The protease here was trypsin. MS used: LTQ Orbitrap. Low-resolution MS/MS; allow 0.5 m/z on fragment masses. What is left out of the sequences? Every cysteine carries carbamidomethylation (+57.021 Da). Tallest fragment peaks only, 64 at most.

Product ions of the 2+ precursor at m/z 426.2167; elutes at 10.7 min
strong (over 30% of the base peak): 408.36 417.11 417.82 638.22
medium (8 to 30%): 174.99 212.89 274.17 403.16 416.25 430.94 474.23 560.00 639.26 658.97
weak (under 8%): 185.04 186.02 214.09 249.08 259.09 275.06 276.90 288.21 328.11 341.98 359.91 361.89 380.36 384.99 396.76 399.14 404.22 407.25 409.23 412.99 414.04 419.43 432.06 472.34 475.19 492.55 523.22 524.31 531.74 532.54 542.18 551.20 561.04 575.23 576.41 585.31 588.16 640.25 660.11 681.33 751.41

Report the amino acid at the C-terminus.
The residue is arginine (R).

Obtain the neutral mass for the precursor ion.
Taking the proton mass 1.00728 off the m/z and then multiplying by 2 gives 850.419 Da.

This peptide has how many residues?
7 amino acid residues.

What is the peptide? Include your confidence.
- EFTAEVR [99%]

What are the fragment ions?
174.99: y_1 | 249.08: a_2 | 259.09: b_2-18 | 274.17: y_2 | 288.21: y_5(2+) | 403.16: y_3 | 404.22: y_3 isotope | 417.11: precursor-18(2+) | 474.23: y_4 | 475.19: y_4 isotope | 575.23: y_5 | 576.41: y_5 isotope

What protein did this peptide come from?
Large ribosomal subunit protein uL15 (rplO, B2UEK0, Ralstonia pickettii), residues 72 to 78.

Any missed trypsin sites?
No missed sites.